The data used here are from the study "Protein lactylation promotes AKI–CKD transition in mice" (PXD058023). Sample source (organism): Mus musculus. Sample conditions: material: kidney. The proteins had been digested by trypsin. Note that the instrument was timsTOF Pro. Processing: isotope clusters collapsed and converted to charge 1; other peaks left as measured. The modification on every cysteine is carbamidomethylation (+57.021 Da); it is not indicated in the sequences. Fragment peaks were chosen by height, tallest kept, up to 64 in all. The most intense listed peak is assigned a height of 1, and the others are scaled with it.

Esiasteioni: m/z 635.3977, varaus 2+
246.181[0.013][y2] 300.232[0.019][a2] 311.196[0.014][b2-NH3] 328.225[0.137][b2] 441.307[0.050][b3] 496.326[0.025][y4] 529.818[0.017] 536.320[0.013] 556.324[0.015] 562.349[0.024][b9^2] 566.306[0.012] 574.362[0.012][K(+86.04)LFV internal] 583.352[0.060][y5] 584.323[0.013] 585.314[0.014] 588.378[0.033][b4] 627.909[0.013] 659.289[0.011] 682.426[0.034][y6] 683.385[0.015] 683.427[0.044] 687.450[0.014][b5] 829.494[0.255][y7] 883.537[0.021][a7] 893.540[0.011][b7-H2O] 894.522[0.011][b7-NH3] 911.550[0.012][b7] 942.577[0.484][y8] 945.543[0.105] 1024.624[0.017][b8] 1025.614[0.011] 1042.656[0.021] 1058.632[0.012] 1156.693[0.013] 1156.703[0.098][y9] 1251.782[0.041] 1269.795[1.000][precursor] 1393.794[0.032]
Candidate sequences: {"LK(+86.04)LFVSHIVK": "probable"}
Formula: C62H104N14O14
Monoisotopic mass: 1268.7856 Da
Intensity explained: 85%
Protein match: Cytochrome P450 2J5 (Cyp2j5, O54749)
Position in protein: 254-263